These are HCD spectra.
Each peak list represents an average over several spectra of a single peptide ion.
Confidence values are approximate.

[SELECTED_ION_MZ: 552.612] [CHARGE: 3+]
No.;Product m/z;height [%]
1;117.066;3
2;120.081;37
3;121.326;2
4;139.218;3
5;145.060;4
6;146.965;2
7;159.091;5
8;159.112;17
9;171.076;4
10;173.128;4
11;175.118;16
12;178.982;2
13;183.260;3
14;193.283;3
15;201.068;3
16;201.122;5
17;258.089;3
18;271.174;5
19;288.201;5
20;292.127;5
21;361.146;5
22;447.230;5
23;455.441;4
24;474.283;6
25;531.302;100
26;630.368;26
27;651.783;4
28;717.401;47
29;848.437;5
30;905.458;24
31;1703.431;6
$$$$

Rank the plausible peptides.
SGFSLSTAGMSVGWIR (0.99)

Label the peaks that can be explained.
175.118 y1, 288.201 y2, 474.283 y3, 531.302 y4, 630.368 y5, 717.401 y6, 848.437 y7, 905.458 y8, 145.060 b2, 292.127 b3, 271.174 y2-NH3, 361.146 b4-H2O, 117.066 a2, 173.128 internal SL-CO, 201.122 internal SL, 120.081 immonium F, 159.091 immonium W

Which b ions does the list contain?
b2 and b3.

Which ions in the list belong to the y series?
y1, y2, y3, y4, y5, y6, y7 and y8.